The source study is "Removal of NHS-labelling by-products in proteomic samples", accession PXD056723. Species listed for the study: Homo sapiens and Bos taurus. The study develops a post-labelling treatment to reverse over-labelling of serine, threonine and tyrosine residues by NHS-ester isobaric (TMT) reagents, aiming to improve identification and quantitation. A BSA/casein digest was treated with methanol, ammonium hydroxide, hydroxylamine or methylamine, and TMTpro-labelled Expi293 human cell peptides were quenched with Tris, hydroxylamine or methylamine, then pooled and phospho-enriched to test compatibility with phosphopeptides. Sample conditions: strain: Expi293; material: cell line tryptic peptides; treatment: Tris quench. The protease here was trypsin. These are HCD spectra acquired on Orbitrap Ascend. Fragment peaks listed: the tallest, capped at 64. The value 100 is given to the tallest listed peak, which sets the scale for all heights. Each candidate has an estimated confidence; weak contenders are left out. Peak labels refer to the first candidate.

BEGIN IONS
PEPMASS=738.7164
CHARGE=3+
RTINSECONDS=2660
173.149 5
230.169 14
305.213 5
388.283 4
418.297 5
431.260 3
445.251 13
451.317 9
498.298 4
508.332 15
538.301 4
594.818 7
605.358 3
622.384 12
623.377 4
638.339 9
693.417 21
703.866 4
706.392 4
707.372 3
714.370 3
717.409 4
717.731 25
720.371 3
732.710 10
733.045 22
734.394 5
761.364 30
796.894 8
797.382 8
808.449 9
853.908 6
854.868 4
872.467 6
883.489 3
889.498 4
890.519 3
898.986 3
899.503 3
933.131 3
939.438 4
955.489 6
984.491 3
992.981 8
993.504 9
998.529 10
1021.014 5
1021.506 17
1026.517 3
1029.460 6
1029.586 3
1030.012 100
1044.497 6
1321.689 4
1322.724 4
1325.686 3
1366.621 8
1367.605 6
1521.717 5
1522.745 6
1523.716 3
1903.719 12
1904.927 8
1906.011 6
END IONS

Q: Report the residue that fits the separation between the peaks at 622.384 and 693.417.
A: That is a gap of 71.033, so it matches alanine (A) (residue mass 71.037).

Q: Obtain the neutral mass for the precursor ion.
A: The value is 2213.127 Da, the product of (m/z − 1.00728) and 3.

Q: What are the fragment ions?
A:
ion	m/z
tag ion	305.213
b1+	418.297
b5++	445.251
y1+	451.317
y2+	508.332
b8++	594.818
y3-NH3+	605.358
y3+	622.384
b9++	638.339
y4+	693.417
b10++	703.866
precursor-H2O+++	732.710
precursor-NH3+++	733.045
b11++	761.364
b12++	796.894
y5+	808.449
b13++	853.908
b5-NH3+	872.467
b5+	889.498
y7+	1026.517
b11+	1521.717

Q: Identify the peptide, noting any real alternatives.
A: (+304.21)-LGREEPAMSMDANGK(+304.21) (prob. 99%)

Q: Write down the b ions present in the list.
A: b1, b5, b8, b9, b10, b11, b12 and b13.

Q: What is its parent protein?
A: Coatomer subunit beta' (COPB2, P35606, Homo sapiens), residues 299 to 313; it is shared, with other genes numbering 1.